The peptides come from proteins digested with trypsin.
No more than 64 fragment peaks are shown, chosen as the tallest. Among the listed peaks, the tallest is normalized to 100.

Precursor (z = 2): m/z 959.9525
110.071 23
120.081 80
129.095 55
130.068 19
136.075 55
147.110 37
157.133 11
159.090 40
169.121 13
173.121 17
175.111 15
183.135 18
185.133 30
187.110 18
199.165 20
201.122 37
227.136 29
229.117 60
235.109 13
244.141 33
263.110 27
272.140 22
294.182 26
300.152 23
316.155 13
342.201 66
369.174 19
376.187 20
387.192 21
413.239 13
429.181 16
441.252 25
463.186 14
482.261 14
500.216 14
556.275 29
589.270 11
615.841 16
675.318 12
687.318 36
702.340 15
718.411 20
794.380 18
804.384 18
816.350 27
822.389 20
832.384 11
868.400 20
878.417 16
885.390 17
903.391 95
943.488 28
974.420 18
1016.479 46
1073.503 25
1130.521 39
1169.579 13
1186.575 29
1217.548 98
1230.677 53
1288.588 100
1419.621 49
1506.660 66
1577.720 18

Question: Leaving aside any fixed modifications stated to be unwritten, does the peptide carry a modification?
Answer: No reportable modification.

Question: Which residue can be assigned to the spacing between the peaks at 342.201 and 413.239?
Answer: With a residue mass of 71.037, alanine (A) matches the gap of 71.038.

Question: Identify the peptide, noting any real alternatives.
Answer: LDLASMASNISEMDFFK [99%]

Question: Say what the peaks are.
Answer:
| m/z | ion |
|---|---|
| 294.182 | y_2 |
| 441.252 | y_3 |
| 556.275 | y_4 |
| 687.318 | y_5 |
| 816.350 | y_6 |
| 903.391 | y_7 |
| 1016.479 | y_8 |
| 1130.521 | y_9 |
| 1217.548 | y_10 |
| 1288.588 | y_11 |
| 1419.621 | y_12 |
| 1506.660 | y_13 |
| 1577.720 | y_14 |
| 229.117 | b_2 |
| 342.201 | b_3 |
| 413.239 | b_4 |
| 702.340 | b_7 |
| 885.390 | y_7-H2O |
| 482.261 | b_5-H2O |
| 201.122 | a_2 |
| 120.081 | F immonium |

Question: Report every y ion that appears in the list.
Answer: y2, y3, y4, y5, y6, y7, y8, y9, y10, y11, y12, y13 and y14.

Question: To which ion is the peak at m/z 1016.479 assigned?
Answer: m/z 1016.479 = y_8; the last 8 residues (ISEMDFFK), charge 1+.